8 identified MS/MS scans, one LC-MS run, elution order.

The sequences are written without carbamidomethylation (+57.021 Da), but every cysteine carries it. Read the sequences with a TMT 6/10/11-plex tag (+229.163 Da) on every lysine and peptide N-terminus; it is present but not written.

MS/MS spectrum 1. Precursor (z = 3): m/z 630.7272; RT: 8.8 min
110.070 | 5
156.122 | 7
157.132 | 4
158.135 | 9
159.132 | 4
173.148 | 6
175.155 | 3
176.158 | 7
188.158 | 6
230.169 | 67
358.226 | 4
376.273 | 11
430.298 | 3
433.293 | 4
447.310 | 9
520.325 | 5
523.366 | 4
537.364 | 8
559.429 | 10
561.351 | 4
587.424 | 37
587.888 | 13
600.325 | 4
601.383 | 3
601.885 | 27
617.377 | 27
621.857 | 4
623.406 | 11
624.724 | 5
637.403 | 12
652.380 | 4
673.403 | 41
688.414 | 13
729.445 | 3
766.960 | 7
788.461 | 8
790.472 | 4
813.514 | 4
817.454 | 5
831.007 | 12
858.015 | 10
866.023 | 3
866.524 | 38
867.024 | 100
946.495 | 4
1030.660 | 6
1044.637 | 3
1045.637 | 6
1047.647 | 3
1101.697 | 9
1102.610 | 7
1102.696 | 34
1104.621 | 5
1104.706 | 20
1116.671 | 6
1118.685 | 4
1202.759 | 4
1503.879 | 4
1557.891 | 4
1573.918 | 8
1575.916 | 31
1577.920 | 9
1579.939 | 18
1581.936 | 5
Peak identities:
| m/z | ion |
|---|---|
| 230.169 | tag ion |
| 376.273 | y_1 |
| 433.293 | y_2 |
| 520.325 | y_3 |
| 537.364 | b_3²⁺ |
| 559.429 | a_1 |
| 587.424 | b_1 |
| 601.885 | b_4²⁺ |
| 617.377 | y_4 |
| 624.724 | precursor-H2O³⁺ |
| 637.403 | b_5²⁺ |
| 652.380 | y_8²⁺ |
| 688.414 | y_5 |
| 729.445 | b_7²⁺ |
| 817.454 | y_6 |
| 946.495 | y_7 |
| 1202.759 | b_4 |
Top hit: KKEEAPSGK, almost certain
Formula: C73[13C]16H152N16[15N]4O23

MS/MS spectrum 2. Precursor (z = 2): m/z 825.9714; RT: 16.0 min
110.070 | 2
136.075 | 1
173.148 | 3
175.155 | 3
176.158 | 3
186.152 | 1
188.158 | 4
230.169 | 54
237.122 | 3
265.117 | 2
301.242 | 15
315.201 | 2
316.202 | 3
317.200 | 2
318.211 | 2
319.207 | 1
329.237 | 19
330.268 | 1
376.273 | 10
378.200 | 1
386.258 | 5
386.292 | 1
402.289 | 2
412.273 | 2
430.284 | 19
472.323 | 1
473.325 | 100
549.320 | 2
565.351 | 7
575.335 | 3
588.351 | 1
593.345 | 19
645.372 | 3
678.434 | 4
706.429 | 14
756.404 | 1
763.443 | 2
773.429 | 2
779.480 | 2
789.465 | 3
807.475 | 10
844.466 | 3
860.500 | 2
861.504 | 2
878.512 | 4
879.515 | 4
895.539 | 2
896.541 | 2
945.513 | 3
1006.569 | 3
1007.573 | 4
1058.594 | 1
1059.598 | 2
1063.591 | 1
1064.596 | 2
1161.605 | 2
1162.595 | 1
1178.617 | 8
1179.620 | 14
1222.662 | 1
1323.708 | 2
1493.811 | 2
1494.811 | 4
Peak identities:
| m/z | ion |
|---|---|
| 136.075 | imm Y |
| 230.169 | tag ion |
| 237.122 | internal TY-CO |
| 265.117 | internal TY |
| 301.242 | a_1 |
| 329.237 | b_1 |
| 376.273 | y_1 |
| 378.200 | internal TYL |
| 402.289 | a_2 |
| 412.273 | b_2-H2O |
| 430.284 | b_2 |
| 473.325 | y_2 |
| 565.351 | a_3 |
| 575.335 | b_3-H2O |
| 588.351 | y_3 |
| 593.345 | b_3 |
| 645.372 | y_4 |
| 678.434 | a_4 |
| 706.429 | b_4 |
| 756.404 | y_5-NH3 |
| 773.429 | y_5 |
| 779.480 | a_5 |
| 789.465 | b_5-H2O |
| 807.475 | b_5 |
| 844.466 | y_6 |
| 860.500 | b_6-H2O |
| 878.512 | b_6 |
| 879.515 | b_6+i |
| 945.513 | y_7 |
| 1006.569 | b_7 |
| 1058.594 | y_8 |
| 1059.598 | y_8+i |
| 1063.591 | b_8 |
| 1178.617 | b_9 |
Top hit: VTYLTAQGDPK, almost certain
Formula: C69[13C]8H125N15[15N]2O22

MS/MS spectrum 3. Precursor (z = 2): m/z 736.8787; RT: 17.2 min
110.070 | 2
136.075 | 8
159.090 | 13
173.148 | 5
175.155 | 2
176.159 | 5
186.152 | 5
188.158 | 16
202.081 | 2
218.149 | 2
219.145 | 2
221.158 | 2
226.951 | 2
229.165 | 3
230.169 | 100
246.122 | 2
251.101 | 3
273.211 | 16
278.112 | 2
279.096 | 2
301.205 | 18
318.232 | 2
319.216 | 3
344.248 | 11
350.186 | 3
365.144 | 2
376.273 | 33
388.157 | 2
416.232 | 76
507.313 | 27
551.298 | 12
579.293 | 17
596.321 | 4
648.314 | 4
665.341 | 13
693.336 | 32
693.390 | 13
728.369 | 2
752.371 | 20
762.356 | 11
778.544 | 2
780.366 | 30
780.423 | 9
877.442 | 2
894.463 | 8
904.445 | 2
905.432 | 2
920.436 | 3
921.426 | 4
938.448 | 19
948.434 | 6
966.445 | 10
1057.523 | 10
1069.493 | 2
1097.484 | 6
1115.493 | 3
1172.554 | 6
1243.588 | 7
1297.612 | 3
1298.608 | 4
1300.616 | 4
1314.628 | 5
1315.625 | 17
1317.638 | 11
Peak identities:
| m/z | ion |
|---|---|
| 136.075 | imm Y |
| 159.090 | imm W |
| 202.081 | internal NS |
| 230.169 | tag ion |
| 251.101 | internal DY-CO |
| 273.211 | a_1 |
| 278.112 | internal YN |
| 279.096 | internal DY |
| 301.205 | b_1 |
| 365.144 | internal YNS |
| 376.273 | y_1 |
| 388.157 | internal NSW |
| 416.232 | b_2 |
| 507.313 | y_2 |
| 551.298 | a_3 |
| 579.293 | b_3 |
| 665.341 | a_4 |
| 693.336 | b_4 |
| 693.390 | y_3 |
| 728.369 | precursor-NH3²⁺ |
| 752.371 | a_5 |
| 762.356 | b_5-H2O |
| 780.366 | b_5 |
| 780.423 | y_4 |
| 877.442 | y_5-NH3 |
| 894.463 | y_5 |
| 938.448 | a_6 |
| 948.434 | b_6-H2O |
| 966.445 | b_6 |
| 1057.523 | y_6 |
| 1069.493 | a_7 |
| 1097.484 | b_7 |
| 1172.554 | y_7 |
Top hit: ADYNSWMK, almost certain
Formula: C61[13C]8H103N13[15N]2O18S

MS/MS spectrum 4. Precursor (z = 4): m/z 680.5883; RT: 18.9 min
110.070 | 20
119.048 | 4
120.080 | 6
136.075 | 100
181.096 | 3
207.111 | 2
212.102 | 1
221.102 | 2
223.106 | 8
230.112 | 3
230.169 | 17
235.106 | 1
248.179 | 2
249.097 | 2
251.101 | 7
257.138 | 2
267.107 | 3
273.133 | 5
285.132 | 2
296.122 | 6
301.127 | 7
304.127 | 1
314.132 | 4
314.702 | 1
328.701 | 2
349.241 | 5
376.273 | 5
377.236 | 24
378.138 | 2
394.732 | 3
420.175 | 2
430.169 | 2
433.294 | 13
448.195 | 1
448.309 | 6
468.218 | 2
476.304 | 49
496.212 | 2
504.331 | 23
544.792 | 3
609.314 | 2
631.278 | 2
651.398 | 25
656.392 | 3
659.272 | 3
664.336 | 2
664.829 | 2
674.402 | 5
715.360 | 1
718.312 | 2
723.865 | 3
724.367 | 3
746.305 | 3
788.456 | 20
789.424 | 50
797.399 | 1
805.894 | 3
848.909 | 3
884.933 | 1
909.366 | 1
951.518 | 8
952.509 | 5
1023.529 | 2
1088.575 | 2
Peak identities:
| m/z | ion |
|---|---|
| 110.070 | imm H |
| 120.080 | imm F |
| 136.075 | imm Y |
| 207.111 | internal YA-CO |
| 212.102 | internal TQ-H2O |
| 223.106 | internal SY-CO |
| 230.112 | internal TQ |
| 230.169 | tag ion |
| 235.106 | internal YA |
| 249.097 | internal EH-H2O |
| 251.101 | internal SY |
| 257.138 | internal HF-CO |
| 267.107 | internal EH |
| 273.133 | internal HY-CO |
| 285.132 | internal HF |
| 296.122 | internal PTD-H2O |
| 301.127 | internal HY |
| 314.132 | internal PTD |
| 349.241 | a_1 |
| 376.273 | y_1 |
| 377.236 | b_1 |
| 394.732 | y_5²⁺ |
| 430.169 | internal EHY |
| 433.294 | y_2 |
| 448.195 | internal YHF |
| 448.309 | a_2 |
| 476.304 | b_2 |
| 496.212 | internal TQEH |
| 504.331 | y_3 |
| 544.792 | y_7²⁺ |
| 609.314 | y_8²⁺ |
| 651.398 | y_4 |
| 656.392 | b_4-H2O |
| 664.336 | y_9-H2O²⁺ |
| 664.829 | y_9-NH3²⁺ |
| 674.402 | b_4 |
| 723.865 | y_10²⁺ |
| 724.367 | y_10²⁺+i |
| 788.456 | y_5 |
| 789.424 | b_5 |
| 848.909 | y_12²⁺ |
| 951.518 | y_6 |
| 1023.529 | b_7 |
| 1088.575 | y_7 |
Top hit: FVPTDYASYTQEHYHFAGK, almost certain
Formula: C122[13C]8H181N27[15N]2O35

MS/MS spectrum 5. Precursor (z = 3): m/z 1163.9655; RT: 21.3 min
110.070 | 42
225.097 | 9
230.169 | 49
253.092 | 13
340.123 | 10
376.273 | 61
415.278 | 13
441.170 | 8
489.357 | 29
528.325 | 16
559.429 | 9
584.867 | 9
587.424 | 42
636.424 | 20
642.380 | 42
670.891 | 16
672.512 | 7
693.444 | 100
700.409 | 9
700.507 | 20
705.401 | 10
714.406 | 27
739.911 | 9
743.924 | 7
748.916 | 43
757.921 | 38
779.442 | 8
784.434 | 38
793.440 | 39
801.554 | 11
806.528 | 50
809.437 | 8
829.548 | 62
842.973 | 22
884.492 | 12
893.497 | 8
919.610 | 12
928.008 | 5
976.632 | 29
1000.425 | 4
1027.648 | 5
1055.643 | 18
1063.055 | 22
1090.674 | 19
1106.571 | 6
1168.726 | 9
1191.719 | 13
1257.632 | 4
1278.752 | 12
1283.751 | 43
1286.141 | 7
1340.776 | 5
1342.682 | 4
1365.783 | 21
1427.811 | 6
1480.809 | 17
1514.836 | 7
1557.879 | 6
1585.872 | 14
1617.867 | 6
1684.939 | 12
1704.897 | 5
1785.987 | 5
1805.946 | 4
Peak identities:
| m/z | ion |
|---|---|
| 110.070 | imm H |
| 225.097 | internal SH |
| 230.169 | tag ion |
| 253.092 | internal HD |
| 340.123 | internal SHD |
| 376.273 | y_1 |
| 415.278 | b_3²⁺ |
| 441.170 | internal TSHD |
| 489.357 | y_2 |
| 528.325 | b_5²⁺ |
| 559.429 | a_1 |
| 584.867 | b_6²⁺ |
| 587.424 | b_1 |
| 636.424 | y_3 |
| 642.380 | b_7²⁺ |
| 670.891 | b_8²⁺ |
| 672.512 | a_2 |
| 693.444 | y_4 |
| 700.507 | b_2 |
| 705.401 | b_9-H2O²⁺ |
| 714.406 | b_9²⁺ |
| 748.916 | b_10-H2O²⁺ |
| 757.921 | b_10²⁺ |
| 784.434 | b_11-H2O²⁺ |
| 793.440 | b_11²⁺ |
| 801.554 | a_3 |
| 806.528 | y_5 |
| 809.437 | y_13²⁺ |
| 829.548 | b_3 |
| 842.973 | b_12²⁺ |
| 884.492 | b_13-H2O²⁺ |
| 893.497 | b_13²⁺ |
| 919.610 | y_6 |
| 928.008 | b_14-H2O²⁺ |
| 976.632 | y_7 |
| 1027.648 | a_5 |
| 1055.643 | b_5 |
| 1063.055 | b_16²⁺ |
| 1090.674 | y_8 |
| 1106.571 | b_17²⁺ |
| 1168.726 | b_6 |
| 1191.719 | y_9 |
| 1257.632 | b_20²⁺ |
| 1278.752 | y_10 |
| 1283.751 | b_7 |
| 1286.141 | b_21²⁺ |
| 1340.776 | b_8 |
| 1342.682 | b_22²⁺ |
| 1365.783 | y_11 |
| 1427.811 | b_9 |
| 1480.809 | y_12 |
| 1514.836 | b_10 |
| 1557.879 | a_11 |
| 1585.872 | b_11 |
| 1617.867 | y_13 |
| 1684.939 | b_12 |
| 1704.897 | y_14 |
| 1785.987 | b_13 |
| 1805.946 | y_15 |
Top hit: KIEPELDGSSAVTSHDSSTNGLIGFIK, almost certain
Formula: C145[13C]12H256N35[15N]3O50

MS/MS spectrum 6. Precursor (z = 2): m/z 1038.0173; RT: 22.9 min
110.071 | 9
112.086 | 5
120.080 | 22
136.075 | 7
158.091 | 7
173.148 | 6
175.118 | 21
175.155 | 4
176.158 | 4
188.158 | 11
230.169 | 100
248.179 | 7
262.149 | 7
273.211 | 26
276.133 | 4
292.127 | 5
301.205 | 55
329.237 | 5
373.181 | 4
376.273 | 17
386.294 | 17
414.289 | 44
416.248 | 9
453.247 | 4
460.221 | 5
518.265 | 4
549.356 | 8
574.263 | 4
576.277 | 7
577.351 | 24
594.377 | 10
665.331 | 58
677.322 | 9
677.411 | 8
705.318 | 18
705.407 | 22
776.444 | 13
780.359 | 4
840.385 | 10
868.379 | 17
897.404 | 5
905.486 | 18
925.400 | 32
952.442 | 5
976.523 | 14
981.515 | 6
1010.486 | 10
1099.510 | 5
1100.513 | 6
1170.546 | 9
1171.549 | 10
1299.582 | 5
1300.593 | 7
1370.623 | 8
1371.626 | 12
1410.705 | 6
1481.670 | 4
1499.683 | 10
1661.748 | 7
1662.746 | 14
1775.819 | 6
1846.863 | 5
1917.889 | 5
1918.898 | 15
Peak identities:
| m/z | ion |
|---|---|
| 112.086 | imm R-NH3 |
| 120.080 | imm F |
| 136.075 | imm Y |
| 158.091 | y_1-NH3 |
| 175.118 | y_1 |
| 230.169 | tag ion |
| 262.149 | y_2 |
| 273.211 | a_1 |
| 276.133 | internal FQ |
| 292.127 | internal YQ |
| 301.205 | b_1 |
| 373.181 | y_3-NH3 |
| 386.294 | a_2 |
| 414.289 | b_2 |
| 518.265 | y_4 |
| 549.356 | a_3 |
| 577.351 | b_3 |
| 665.331 | y_5 |
| 677.411 | a_4 |
| 705.407 | b_4 |
| 776.444 | b_5 |
| 780.359 | y_6 |
| 905.486 | b_6 |
| 952.442 | y_8 |
| 976.523 | b_7 |
| 1099.510 | y_9 |
| 1100.513 | y_9+i |
| 1170.546 | y_10 |
| 1171.549 | y_10+i |
| 1299.582 | y_11 |
| 1300.593 | y_11+i |
| 1370.623 | y_12 |
| 1371.626 | y_12+i |
| 1410.705 | b_11 |
| 1661.748 | y_14 |
Top hit: ALYQAEAFTADFQQSR, almost certain
Formula: C90[13C]4H140N23[15N]O29

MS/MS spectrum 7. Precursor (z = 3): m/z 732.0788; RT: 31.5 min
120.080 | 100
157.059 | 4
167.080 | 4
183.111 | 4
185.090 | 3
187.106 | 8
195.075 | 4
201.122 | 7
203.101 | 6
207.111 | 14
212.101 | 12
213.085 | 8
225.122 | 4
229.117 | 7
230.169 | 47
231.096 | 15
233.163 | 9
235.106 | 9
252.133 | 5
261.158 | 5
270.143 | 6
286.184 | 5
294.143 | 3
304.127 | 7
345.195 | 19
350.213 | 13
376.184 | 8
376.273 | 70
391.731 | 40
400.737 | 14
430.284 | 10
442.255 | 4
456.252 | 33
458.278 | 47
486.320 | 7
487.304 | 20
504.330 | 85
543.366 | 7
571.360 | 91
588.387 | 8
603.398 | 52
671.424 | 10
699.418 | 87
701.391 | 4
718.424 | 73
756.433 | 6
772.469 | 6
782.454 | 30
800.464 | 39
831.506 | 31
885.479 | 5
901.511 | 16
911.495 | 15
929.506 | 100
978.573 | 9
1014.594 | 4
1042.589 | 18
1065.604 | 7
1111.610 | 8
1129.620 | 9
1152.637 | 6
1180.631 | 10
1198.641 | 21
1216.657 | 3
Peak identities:
| m/z | ion |
|---|---|
| 120.080 | imm F |
| 183.111 | internal LS-H2O |
| 201.122 | internal LS |
| 203.101 | internal TE-CO |
| 207.111 | internal SF-CO |
| 213.085 | internal TE-H2O |
| 229.117 | internal LD |
| 230.169 | tag ion |
| 231.096 | internal TE |
| 233.163 | internal FL-CO |
| 235.106 | internal SF |
| 261.158 | internal FL |
| 345.195 | b_1 |
| 376.184 | internal FLD |
| 376.273 | y_1 |
| 430.284 | a_2 |
| 458.278 | b_2 |
| 486.320 | y_2-H2O |
| 487.304 | y_2-NH3 |
| 504.330 | y_2 |
| 543.366 | a_3 |
| 571.360 | b_3 |
| 603.398 | y_3 |
| 671.424 | a_4 |
| 699.418 | b_4 |
| 701.391 | y_4-NH3 |
| 718.424 | y_4 |
| 772.469 | a_5 |
| 782.454 | b_5-H2O |
| 800.464 | b_5 |
| 831.506 | y_5 |
| 901.511 | a_6 |
| 911.495 | b_6-H2O |
| 929.506 | b_6 |
| 978.573 | y_6 |
| 1014.594 | a_7 |
| 1042.589 | b_7 |
| 1065.604 | y_7 |
| 1111.610 | b_8-H2O |
| 1129.620 | b_8 |
| 1152.637 | y_8 |
| 1198.641 | b_9-H2O |
| 1216.657 | b_9 |
Top hit: DLLQTELSSFLDVQK, almost certain
Formula: C93[13C]8H166N20[15N]2O31

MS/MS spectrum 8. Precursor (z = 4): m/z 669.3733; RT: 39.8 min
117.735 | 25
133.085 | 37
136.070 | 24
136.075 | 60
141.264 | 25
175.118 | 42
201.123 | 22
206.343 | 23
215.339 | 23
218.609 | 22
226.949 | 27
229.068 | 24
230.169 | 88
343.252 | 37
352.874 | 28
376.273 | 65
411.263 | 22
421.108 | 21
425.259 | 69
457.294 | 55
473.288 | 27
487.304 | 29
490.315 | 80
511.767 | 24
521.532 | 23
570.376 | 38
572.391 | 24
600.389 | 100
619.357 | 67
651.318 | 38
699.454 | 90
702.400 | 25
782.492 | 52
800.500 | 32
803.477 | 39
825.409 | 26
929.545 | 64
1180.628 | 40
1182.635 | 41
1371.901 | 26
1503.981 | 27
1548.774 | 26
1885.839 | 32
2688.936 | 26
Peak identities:
| m/z | ion |
|---|---|
| 230.169 | tag ion |
| 343.252 | b_1 |
| 376.273 | y_1 |
| 473.288 | y_2-NH3 |
| 487.304 | b_3 |
| 490.315 | y_2 |
| 572.391 | a_4 |
| 600.389 | b_4 |
| 619.357 | y_3 |
| 699.454 | b_5 |
| 782.492 | b_6-H2O |
| 800.500 | b_6 |
| 803.477 | y_5 |
| 929.545 | b_7 |
Top hit: ISGLVTEVESLTDAVQALENK, almost certain
Formula: C111[13C]8H202N26[15N]2O40

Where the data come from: Proteolysis was carried out with trypsin. Tandem mass spectra were obtained by HCD.